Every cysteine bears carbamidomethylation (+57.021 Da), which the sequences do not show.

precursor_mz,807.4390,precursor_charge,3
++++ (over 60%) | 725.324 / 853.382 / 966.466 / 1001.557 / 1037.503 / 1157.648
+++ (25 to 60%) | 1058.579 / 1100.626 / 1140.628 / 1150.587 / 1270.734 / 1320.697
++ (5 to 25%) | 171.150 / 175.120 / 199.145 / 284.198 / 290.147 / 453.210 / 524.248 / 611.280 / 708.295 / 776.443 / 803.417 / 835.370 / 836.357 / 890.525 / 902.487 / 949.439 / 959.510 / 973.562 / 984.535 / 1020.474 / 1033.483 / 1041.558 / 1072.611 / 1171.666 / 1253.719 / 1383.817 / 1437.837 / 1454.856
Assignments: 175.12 y1; 290.15 y2; 453.21 y3; 524.25 y4; 611.28 y5; 725.32 y6; 853.38 y7; 966.47 y8; 1037.50 y9; 1150.59 y10; 1320.70 y12; 199.15 b2; 776.44 b8; 1001.56 b10; 1100.63 b11; 1157.65 b12; 1270.73 b13; 1383.82 b14; 1454.86 b15; 708.30 y6-NH3; 835.37 y7-H2O; 836.36 y7-NH3; 949.44 y8-NH3; 1020.47 y9-NH3; 1140.63 b12-NH3; 1437.84 b15-NH3; 171.15 a2; 973.56 a10; 284.20 internal GLL
Proposed peptide: VVLVHGNGPQVGLLALQNSAYDR (0.99)
Mods: none
Chemical formula: C107H174N32O32
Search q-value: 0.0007
Protein's organism: Enterobacter cloacae
Order not shown by the fragments: L3-G8, P9-Q10

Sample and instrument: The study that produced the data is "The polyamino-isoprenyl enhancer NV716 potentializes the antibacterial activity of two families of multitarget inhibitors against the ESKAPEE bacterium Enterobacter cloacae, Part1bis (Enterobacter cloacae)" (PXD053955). Species sampled: Enterobacter cloacae. Recorded for this sample: strain: ATCC 23355; material: cell lysate; extract: streptavidin enrichment of click-labelled proteins. Digested with trypsin. Run on Q Exactive Plus. The software merged each recognised isotope cluster into one peak at charge 1.